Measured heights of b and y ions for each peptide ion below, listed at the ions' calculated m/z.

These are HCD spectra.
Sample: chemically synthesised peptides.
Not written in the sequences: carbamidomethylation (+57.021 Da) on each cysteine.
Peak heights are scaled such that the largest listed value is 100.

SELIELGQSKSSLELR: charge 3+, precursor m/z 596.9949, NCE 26
786.951|100 <y14^2>
730.409|92 <y13^2>
673.867|87 <y12^2>
217.082|51 <b2>
330.166|31 <b3>
552.804|27 <y10^2>
609.346|25 <y11^2>
704.394|9 <y6>
443.250|5 <b4>
288.203|5 <y2>
919.521|4 <y8>
572.293|3 <b5>
832.489|3 <y7>
524.293|3 <y9^2>
417.246|2 <y3>
460.264|2 <y8^2>
617.362|2 <y5>
1104.601|2 <y10>
530.330|2 <y4>
175.119|1 <y1>

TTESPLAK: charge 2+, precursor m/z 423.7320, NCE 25
644.361|100 <y6>
147.113|77 <y1>
203.103|34 <b2>
218.150|34 <y2>
515.319|33 <y5>
745.409|25 <y7>
373.208|24 <y7^2>
428.287|14 <y4>
331.234|14 <y3>
700.351|7 <b7>

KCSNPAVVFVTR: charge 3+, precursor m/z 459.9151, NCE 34
490.208|100 <b4>
522.303|88 <y4>
175.119|78 <y1>
621.372|64 <y5>
720.440|46 <y6>
375.235|33 <y3>
658.298|32 <b6>
757.366|22 <b7>
294.134|12 <b5^2>
276.167|12 <y2>
329.652|11 <b6^2>
261.655|3 <y4^2>
245.608|3 <b4^2>
311.190|2 <y5^2>
379.187|2 <b7^2>
856.435|2 <b8>
289.133|1 <b2>

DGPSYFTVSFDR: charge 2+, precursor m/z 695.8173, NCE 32
871.431|100 <y7>
724.362|56 <y6>
1034.494|45 <y8>
1121.526|31 <y9>
524.246|24 <y4>
175.119|23 <y1>
623.315|21 <y5>
609.793|7 <y10^2>
437.214|6 <y3>
270.108|5 <b3>
357.140|4 <b4>
1218.579|4 <y10>
520.204|3 <b5>
290.146|3 <y2>
173.056|2 <b2>

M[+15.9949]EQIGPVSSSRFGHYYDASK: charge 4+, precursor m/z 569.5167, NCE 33
752.844|100 <y13^2>
879.416|35 <y16^2>
802.379|31 <y14^2>
405.144|23 <b3>
586.613|21 <y16^3>
709.328|19 <y12^2>
567.606|19 <y15^3>
305.182|17 <y3>
583.272|16 <y5>
850.905|14 <y15^2>
746.336|14 <y6>
575.249|13 <b5>
147.113|12 <y1>
277.085|11 <b2>
234.145|11 <y2>
420.209|9 <y4>
665.812|7 <y11^2>
502.232|6 <y13^3>
535.255|5 <y14^3>
710.318|5 <b19^3>
935.958|4 <y17^2>
624.308|3 <y17^3>
622.296|3 <y10^2>
518.228|2 <b4>
765.362|2 <b14^2>
883.394|2 <y7>
473.221|1 <y12^3>

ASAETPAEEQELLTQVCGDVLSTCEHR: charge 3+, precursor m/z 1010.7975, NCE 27
1286.094|100 <y22^2>
1001.483|19 <y8>
1336.618|17 <y23^2>
460.204|13 <b5>
1333.562|11 <y11>
902.415|10 <y7>
789.331|9 <y6>
1073.007|8 <y18^2>
831.372|8 <y14^2>
1237.568|7 <y21^2>
1137.528|5 <y19^2>
702.299|4 <y5>
667.285|4 <y11^2>
175.119|3 <y1>
359.156|3 <b4>
1173.532|3 <y10>
230.114|2 <b3>

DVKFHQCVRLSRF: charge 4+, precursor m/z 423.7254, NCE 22
493.266|100 <y11^3>
533.285|37 <y8^2>
450.568|25 <y10^3>
166.086|19 <y1>
526.289|12 <y12^3>
469.255|11 <y7^2>
314.166|10 <b5^2>
601.814|9 <y9^2>
409.219|8 <y3>
215.103|7 <b2>
401.545|5 <y9^3>
355.859|3 <y8^3>
675.348|3 <y10^2>
378.195|3 <b6^2>

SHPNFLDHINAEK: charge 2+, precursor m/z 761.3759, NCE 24
649.330|100 <y11^2>
1297.654|96 <y11>
225.098|90 <b2>
688.323|13 <b12^2>
711.378|11 <y6>
811.373|6 <b7>
717.860|5 <y12^2>
826.405|5 <y7>
461.235|5 <y4>
1086.558|5 <y9>
939.489|5 <y8>
623.802|4 <b11^2>
1200.601|4 <y10>
1061.516|4 <b9>
588.283|3 <b10^2>
696.346|3 <b6>
436.194|2 <b4>
574.320|2 <y5>
1246.596|2 <b11>
276.155|2 <y2>
1375.639|2 <b12>
948.432|2 <b8>
347.193|2 <y3>
147.113|2 <y1>
583.262|2 <b5>
1175.559|1 <b10>
600.804|1 <y10^2>
531.262|1 <b9^2>